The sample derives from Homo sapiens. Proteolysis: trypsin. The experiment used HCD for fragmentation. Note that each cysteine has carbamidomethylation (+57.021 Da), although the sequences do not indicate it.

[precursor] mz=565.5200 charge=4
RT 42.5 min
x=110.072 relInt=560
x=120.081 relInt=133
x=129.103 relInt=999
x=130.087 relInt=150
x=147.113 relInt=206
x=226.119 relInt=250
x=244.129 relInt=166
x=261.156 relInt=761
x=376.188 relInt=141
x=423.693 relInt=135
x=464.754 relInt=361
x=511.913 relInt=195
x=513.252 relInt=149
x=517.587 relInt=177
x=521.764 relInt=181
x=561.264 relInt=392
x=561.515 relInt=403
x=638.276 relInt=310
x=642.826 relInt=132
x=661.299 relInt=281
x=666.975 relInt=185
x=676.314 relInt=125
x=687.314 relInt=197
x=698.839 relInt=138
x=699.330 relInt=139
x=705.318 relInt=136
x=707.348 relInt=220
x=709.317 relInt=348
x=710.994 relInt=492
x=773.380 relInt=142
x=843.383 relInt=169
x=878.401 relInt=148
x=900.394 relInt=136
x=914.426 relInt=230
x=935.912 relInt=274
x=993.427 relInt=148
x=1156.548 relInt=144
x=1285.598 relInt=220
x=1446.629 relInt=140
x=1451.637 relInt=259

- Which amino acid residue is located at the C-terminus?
  Lysine, K.

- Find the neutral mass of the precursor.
  The expression (m/z − 1.00728) × 4 evaluates to 2258.051 Da.

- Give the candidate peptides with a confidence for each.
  {"KAADRLEEEIEEHAFDDNK": "99%"}

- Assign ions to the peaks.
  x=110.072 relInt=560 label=imm H
x=120.081 relInt=133 label=imm F
x=129.103 relInt=999 label=y1-H2O
x=130.087 relInt=150 label=y1-NH3
x=147.113 relInt=206 label=y1
x=226.119 relInt=250 label=?
x=244.129 relInt=166 label=y2-NH3
x=261.156 relInt=761 label=y2
x=376.188 relInt=141 label=y3
x=423.693 relInt=135 label=y7 2+
x=464.754 relInt=361 label=?
x=511.913 relInt=195 label=?
x=513.252 relInt=149 label=b9-NH3 2+
x=517.587 relInt=177 label=b13 3+
x=521.764 relInt=181 label=b9 2+
x=561.264 relInt=392 label=p-NH3 4+
x=561.515 relInt=403 label=p-NH3 4+ 13C
x=638.276 relInt=310 label=y5
x=642.826 relInt=132 label=b11 2+
x=661.299 relInt=281 label=?
x=666.975 relInt=185 label=b17 3+
x=676.314 relInt=125 label=?
x=687.314 relInt=197 label=y17 3+
x=698.839 relInt=138 label=b12-NH3 2+
x=699.330 relInt=139 label=?
x=705.318 relInt=136 label=?
x=707.348 relInt=220 label=b12 2+
x=709.317 relInt=348 label=y6
x=710.994 relInt=492 label=y18 3+
x=773.380 relInt=142 label=?
x=843.383 relInt=169 label=?
x=878.401 relInt=148 label=?
x=900.394 relInt=136 label=?
x=914.426 relInt=230 label=?
x=935.912 relInt=274 label=?
x=993.427 relInt=148 label=?
x=1156.548 relInt=144 label=?
x=1285.598 relInt=220 label=?
x=1446.629 relInt=140 label=?
x=1451.637 relInt=259 label=?